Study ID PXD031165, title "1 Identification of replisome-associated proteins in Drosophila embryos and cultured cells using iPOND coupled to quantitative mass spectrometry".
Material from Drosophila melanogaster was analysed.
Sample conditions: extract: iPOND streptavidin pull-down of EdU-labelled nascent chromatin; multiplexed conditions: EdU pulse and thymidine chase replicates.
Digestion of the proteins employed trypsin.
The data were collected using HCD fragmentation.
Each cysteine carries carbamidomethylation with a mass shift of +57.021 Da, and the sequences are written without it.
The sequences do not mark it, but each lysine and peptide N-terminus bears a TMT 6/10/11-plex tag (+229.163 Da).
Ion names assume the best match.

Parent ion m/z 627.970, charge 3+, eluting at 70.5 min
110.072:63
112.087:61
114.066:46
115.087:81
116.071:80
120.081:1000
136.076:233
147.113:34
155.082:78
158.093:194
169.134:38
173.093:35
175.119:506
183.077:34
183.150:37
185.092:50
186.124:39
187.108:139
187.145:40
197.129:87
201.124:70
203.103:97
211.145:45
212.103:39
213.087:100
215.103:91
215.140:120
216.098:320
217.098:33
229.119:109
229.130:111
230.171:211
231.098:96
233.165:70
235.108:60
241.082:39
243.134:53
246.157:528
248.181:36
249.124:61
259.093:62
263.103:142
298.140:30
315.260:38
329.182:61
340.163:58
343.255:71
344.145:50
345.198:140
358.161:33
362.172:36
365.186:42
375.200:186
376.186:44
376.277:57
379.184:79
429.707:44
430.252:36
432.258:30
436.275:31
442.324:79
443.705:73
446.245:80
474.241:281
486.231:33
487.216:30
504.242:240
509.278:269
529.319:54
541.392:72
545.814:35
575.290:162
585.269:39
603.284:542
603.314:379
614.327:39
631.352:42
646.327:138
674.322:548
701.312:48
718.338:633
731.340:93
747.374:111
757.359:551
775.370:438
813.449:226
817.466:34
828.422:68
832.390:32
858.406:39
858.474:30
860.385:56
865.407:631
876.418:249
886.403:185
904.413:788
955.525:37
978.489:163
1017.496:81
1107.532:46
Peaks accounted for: 120.081 [immonium F]; 904.413 [b6]; 718.338 [y6]; 865.407 [y7]; 757.359 [b5-H2O]; 674.322 [b4]; 603.284 [b3]; 246.157 [y2]; 175.119 [y1]; 775.370 [b5]; 603.314 [y5]; 474.241 [b2]; 876.418 [a6]; 504.242 [y4]; 230.171 [intact tag]; 158.093 [y1-NH3]; 375.200 [y3]; 886.403 [b6-H2O]; 978.489 [y8]; 575.290 [a3]; 263.103 [internal FD]; 345.198 [b1]; 187.108 [internal DV-CO]; 646.327 [a4]; 215.140 [internal EI-CO]; 229.130 [y2-NH3]; 747.374 [a5]; 229.119 [internal VE]; 213.087 [internal TE-H2O]; 203.103 [internal TE-CO]; 231.098 [internal TE]; 215.103 [internal DV]; 1017.496 [b7]; 446.245 [a2]; 155.082 [internal AT-H2O]; 201.124 [internal VE-CO]; 259.093 [internal EE]; 112.087 [immonium R-NH3]; 235.108 [internal FD-CO]; 243.134 [internal EI]; 344.145 [internal DVE]; 701.312 [y6-NH3]; 1107.532 [y9]; 376.186 [internal IFD]; 585.269 [b3-H2O]; 241.082 [internal EE-H2O]; 362.172 [internal FDV]; 173.093 [internal AT]; 358.161 [internal VEE]; 486.231 [y4-H2O]; 487.216 [y4-NH3]
Best match: DEEATEIFDVEEAR
Est. probability: 99%
Lower-ranked matches: n/a
Modified residues: only the fixed ones | Formula: C77[13C]4H125N18[15N]O32 | Theoretical neutral mass: 1880.8843 Da | Cleavages seen: 13 of 13 | Source protein: Mitochondrial assembly of ribosomal large subunit protein 1 (312, Q9U3Y9) | Organism: Drosophila melanogaster | Neutral mass: 1880.888 Da